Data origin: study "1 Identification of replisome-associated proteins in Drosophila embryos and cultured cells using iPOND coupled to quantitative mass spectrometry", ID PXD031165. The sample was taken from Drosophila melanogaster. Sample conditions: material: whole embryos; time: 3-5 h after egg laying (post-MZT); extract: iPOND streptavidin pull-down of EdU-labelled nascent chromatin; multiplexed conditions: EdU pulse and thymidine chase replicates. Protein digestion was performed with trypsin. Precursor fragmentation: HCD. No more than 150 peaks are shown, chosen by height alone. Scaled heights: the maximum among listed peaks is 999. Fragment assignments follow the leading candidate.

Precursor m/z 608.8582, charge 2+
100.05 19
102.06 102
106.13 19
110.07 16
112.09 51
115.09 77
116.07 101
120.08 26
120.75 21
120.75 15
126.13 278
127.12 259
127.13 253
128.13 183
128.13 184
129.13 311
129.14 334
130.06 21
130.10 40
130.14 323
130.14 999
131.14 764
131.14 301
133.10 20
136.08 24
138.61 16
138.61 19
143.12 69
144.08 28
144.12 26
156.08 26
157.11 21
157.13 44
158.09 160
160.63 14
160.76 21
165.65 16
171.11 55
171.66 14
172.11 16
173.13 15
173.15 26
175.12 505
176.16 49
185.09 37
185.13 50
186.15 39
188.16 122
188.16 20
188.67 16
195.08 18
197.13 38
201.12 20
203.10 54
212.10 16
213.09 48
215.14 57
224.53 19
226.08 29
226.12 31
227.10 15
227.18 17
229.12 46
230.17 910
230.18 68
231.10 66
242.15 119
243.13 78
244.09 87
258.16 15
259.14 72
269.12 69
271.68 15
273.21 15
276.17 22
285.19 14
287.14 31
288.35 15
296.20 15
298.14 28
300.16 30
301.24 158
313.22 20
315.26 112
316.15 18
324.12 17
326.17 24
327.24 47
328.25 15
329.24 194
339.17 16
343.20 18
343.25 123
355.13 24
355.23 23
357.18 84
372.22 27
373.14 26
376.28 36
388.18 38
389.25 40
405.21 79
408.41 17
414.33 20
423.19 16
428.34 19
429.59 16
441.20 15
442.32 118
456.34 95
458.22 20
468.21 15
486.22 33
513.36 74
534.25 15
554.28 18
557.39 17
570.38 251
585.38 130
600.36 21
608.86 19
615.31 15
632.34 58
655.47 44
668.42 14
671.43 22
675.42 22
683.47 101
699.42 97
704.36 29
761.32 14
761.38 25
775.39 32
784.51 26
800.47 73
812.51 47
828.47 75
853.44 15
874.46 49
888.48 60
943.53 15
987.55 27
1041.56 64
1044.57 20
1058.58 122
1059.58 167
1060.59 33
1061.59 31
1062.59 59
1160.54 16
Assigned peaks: 175.12 -> y1, 276.17 -> y2, 389.25 -> y3, 632.34 -> y5, 761.38 -> y6, 874.46 -> y7, 343.25 -> b1, 456.34 -> b2, 585.38 -> b3, 699.42 -> b4, 828.47 -> b5, 157.11 -> y1-H2O, 158.09 -> y1-NH3, 258.16 -> y2-H2O, 259.14 -> y2-NH3, 372.22 -> y3-NH3, 615.31 -> y5-NH3, 315.26 -> a1, 428.34 -> a2, 557.39 -> a3, 671.43 -> a4, 800.47 -> a5, 608.86 -> prec^2, 339.17 -> internal LEN-H2O, 355.13 -> internal ENE-H2O, 357.18 -> internal LEN, 373.14 -> internal ENE, 458.22 -> internal NELT, 486.22 -> internal LENE, 102.06 -> immonium E, 112.09 -> immonium R-NH3, 230.17 -> whole tag, 126.13 -> tag reporter, 127.12 -> tag reporter, 127.13 -> tag reporter, 128.13 -> tag reporter, 128.13 -> tag reporter, 129.13 -> tag reporter, 129.14 -> tag reporter, 130.14 -> tag reporter, 130.14 -> tag reporter, 131.14 -> tag reporter, 131.14 -> tag reporter
Proposed peptide: [+229.1629]-ILENELTR
Chance of being right: 99%
Modified residues: a TMT 6/10/11-plex tag on the N-terminus | Theoretical neutral mass: 1215.7026 Da | Error: -0.6 ppm | Bond coverage: 7 of 7 | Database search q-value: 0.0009 | Measured neutral mass: 1215.702 Da | Residues the ladder does not order: none